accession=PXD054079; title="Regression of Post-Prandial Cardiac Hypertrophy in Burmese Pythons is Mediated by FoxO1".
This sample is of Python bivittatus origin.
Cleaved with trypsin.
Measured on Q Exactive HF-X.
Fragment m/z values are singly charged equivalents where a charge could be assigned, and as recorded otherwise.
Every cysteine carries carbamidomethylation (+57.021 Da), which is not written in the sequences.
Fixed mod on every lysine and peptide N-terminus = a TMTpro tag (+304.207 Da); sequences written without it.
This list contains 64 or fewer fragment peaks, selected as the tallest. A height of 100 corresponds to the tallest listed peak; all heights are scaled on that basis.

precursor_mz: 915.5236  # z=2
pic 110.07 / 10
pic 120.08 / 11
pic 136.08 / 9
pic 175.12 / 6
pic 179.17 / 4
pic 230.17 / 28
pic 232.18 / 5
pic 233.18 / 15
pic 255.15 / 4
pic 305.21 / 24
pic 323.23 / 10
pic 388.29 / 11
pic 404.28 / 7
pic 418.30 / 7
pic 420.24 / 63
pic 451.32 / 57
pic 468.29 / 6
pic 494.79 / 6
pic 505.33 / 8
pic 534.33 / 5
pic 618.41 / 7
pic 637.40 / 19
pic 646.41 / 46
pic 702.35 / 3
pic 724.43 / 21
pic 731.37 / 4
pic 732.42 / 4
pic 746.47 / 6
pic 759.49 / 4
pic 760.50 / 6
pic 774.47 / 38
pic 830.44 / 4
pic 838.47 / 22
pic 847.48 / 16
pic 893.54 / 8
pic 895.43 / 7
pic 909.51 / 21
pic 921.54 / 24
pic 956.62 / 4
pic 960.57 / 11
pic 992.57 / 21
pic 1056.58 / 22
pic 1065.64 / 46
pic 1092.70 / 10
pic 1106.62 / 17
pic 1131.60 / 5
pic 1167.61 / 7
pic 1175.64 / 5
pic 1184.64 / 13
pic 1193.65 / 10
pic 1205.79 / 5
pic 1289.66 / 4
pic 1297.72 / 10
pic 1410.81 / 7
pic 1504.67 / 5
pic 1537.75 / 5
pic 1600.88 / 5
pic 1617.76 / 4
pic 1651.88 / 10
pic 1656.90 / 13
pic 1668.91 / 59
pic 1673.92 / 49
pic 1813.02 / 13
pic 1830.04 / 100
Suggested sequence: DIIQFANSWK (99%)
Modifications: only the fixed ones
Molecular formula: C73[13C]14H134N16[15N]4O22
Error: -0.3 ppm
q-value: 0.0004
Protein's organism: Python bivittatus
Residues the ladder does not order: none
Ions assigned: {"451.32": "y1", "637.40": "y2", "724.43": "y3", "838.47": "y4", "909.51": "y5", "1056.58": "y6", "1184.64": "y7", "1297.72": "y8", "1410.81": "y9", "420.24": "b1", "646.41": "b3", "774.47": "b4", "921.54": "b5", "992.57": "b6", "1106.62": "b7", "1193.65": "b8", "1167.61": "y7-NH3", "1175.64": "b8-H2O", "505.33": "a2", "618.41": "a3", "746.47": "a4", "893.54": "a5", "1830.04": "prec", "120.08": "imm F", "305.21": "whole tag"}